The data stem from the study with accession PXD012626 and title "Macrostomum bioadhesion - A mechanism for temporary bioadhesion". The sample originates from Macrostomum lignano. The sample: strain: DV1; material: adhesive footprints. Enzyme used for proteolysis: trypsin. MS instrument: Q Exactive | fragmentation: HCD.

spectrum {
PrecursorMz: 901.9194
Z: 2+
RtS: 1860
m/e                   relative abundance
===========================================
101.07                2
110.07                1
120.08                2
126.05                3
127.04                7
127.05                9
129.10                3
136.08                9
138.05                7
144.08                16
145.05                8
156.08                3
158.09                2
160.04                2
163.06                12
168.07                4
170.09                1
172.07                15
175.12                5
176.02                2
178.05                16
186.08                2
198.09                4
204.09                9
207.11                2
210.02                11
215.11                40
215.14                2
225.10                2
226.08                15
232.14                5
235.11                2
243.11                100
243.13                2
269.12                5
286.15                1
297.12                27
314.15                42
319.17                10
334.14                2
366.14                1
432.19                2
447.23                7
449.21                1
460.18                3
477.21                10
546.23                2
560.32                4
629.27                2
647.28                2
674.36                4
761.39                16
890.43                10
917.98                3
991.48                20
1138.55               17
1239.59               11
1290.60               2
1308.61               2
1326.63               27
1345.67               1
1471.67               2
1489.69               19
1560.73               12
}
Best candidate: [+57.0215]-NAAYSTFTESNIQSGR (85%)
Modified residues: carbamidomethylation on the N-terminus; Error: +0.6 ppm; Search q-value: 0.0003; Residues whose order the peaks leave open: none
Matched peaks: 243.11 b2 | 314.15 b3 | 215.11 a2 | 1326.63 y12 | 297.12 b3-NH3 | 991.48 y9 | 1489.69 y13 | 1138.55 y10 | 761.39 y7 | 144.08 a1 | 226.08 b2-NH3 | 172.07 b1 | 1560.73 y14 | 1239.59 y11 | 477.21 b4 | 890.43 y8 | 319.17 y3 | 136.08 immonium Y | 447.23 y4 | 232.14 y2 | 175.12 y1 | 560.32 y5 | 674.36 y6 | 460.18 b4-NH3 | 1471.67 y13-H2O | 1308.61 y12-H2O | 207.11 internal AY-CO | 120.08 immonium F | 647.28 b6-H2O | 158.09 y1-NH3 | 101.07 immonium Q | 235.11 internal AY | 225.10 b2-H2O | 546.23 b5-H2O | 286.15 a3 | 449.21 a4